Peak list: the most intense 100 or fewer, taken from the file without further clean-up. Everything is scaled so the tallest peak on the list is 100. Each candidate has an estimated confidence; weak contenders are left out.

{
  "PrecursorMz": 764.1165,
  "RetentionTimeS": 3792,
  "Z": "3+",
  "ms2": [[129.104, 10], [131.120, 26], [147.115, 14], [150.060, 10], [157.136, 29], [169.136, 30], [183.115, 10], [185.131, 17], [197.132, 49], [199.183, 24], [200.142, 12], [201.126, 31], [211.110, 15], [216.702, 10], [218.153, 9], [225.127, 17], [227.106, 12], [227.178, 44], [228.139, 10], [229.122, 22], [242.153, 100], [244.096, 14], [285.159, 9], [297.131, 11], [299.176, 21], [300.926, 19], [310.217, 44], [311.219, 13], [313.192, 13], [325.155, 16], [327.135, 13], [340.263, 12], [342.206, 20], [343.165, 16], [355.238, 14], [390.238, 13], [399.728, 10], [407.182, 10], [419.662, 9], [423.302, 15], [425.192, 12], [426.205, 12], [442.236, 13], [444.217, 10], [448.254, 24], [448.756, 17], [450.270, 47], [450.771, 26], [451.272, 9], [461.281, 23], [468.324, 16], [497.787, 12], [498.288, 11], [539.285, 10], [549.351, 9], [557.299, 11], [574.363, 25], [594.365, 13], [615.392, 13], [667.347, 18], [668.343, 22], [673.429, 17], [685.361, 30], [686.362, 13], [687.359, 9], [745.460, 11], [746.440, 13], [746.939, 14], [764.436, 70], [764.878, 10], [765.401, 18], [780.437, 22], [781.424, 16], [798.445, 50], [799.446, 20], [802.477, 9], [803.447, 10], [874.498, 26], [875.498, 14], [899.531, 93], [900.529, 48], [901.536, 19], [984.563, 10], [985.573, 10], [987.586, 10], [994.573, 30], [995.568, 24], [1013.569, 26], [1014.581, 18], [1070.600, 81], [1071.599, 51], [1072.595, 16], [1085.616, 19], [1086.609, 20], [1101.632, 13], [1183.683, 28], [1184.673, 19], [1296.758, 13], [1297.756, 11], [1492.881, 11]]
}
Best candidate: LQAEGSVIPVLLGNPEVIAATAK, 99%
PTMs: none
Elemental formula: C103H176N26O32
Calculated mass: 2289.2944 Da
Matched intensity: 68%
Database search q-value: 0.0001
Measured neutral mass: 2289.328 Da
Annotated peaks:
m/z 242.153: b2
m/z 899.531: y9
m/z 1070.600: y11
m/z 1071.599: y11 iso1
m/z 798.445: b8
m/z 197.132: int PV
m/z 900.529: y9 iso1
m/z 450.270: y9(2+)
m/z 227.178: int LL
m/z 310.217: int VIP
m/z 201.126: y2-17
m/z 169.136: int PV-28
m/z 994.573: b10
m/z 685.361: b7
m/z 157.136: int IA-28
m/z 1183.683: y12
m/z 450.771: y9(2+) iso1
m/z 1013.569: y10
m/z 574.363: y6
m/z 199.183: int LL-28
m/z 995.568: b10 iso1
m/z 461.281: y5
m/z 780.437: b8-18
m/z 229.122: int EV
m/z 668.343: b7-17
m/z 799.446: b8 iso1
m/z 342.206: int EVI
m/z 901.536: y9 iso2
m/z 667.347: b7-18
m/z 185.131: int IA
m/z 225.127: b2-17
m/z 673.429: y7
m/z 781.424: b8-17
m/z 1072.595: y11 iso2
m/z 211.110: int EV-18
m/z 423.302: int IPVL
m/z 746.939: y15(2+)
m/z 355.238: int VIAA
m/z 147.115: y1
m/z 594.365: int PVLLGN
m/z 686.362: b7 iso1
m/z 442.236: b4
m/z 313.192: b3
m/z 1296.758: y13
m/z 390.238: y4
m/z 311.219: int VIP iso1
m/z 200.142: y2-18
m/z 227.106: int PE
m/z 1492.881: y15
m/z 1297.756: y13 iso1
m/z 129.104: y1-18
m/z 285.159: int LGN
m/z 687.359: b7 iso2
m/z 451.272: y9(2+) iso2
m/z 218.153: y2
m/z 802.477: y8

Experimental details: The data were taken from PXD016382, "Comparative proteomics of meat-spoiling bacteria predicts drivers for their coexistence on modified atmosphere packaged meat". Sample conditions: material: bacterial cells; medium: meat simulation medium; time: exponential growth phase. The peptides come from proteins digested with trypsin. Fragmentation: HCD; instrument: Q Exactive HF-X.